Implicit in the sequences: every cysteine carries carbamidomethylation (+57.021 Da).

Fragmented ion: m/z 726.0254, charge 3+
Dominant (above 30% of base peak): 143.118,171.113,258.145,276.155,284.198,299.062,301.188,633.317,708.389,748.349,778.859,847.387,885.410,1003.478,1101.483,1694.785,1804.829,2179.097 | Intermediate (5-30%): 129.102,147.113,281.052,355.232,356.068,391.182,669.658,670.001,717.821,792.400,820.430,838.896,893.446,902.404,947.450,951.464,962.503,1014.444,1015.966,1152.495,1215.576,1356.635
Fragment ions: 129.102 is y1-H2O; 143.118 is a2; 147.113 is y1; 171.113 is b2; 258.145 is y2-H2O; 276.155 is y2; 284.198 is b3; 355.232 is b4; 391.182 is y3; 633.317 is y5; 748.349 is y6; 778.859 is y14^2; 820.430 is b8; 847.387 is y15^2; 885.410 is y7; 893.446 is b17^2; 902.404 is y16-H2O^2; 962.503 is b10; 1003.478 is y18^2; 1014.444 is y8; 1101.483 is y9; 1356.635 is y12; 1804.829 is y16-NH3
Call: AVLAQHAEAALSEHN(deam)NKDEK, fairly confident or AVLAQHAEAALSEHNN(deam)KDEK, doubtful
Theoretical neutral mass: 2175.0556 Da | Bond coverage: 15 of 19 | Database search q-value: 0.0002 | Source protein: type I protein arginine methyltransferase (LOC113504193, A0A7E5WP84) | Position in protein: 342-361

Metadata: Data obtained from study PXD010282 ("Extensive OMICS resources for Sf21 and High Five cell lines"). The study's record names Spodoptera frugiperda and Trichoplusia ni. Conditions of this sample: strain: High Five; material: cells; extract: tryptic peptides, high pH reversed-phase prefractionated; method: MaxQuant Andromeda peak list, HCD FTMS. Proteolytic enzyme: trypsin. Fragments with a clear isotope pattern were recalculated as singly charged ions.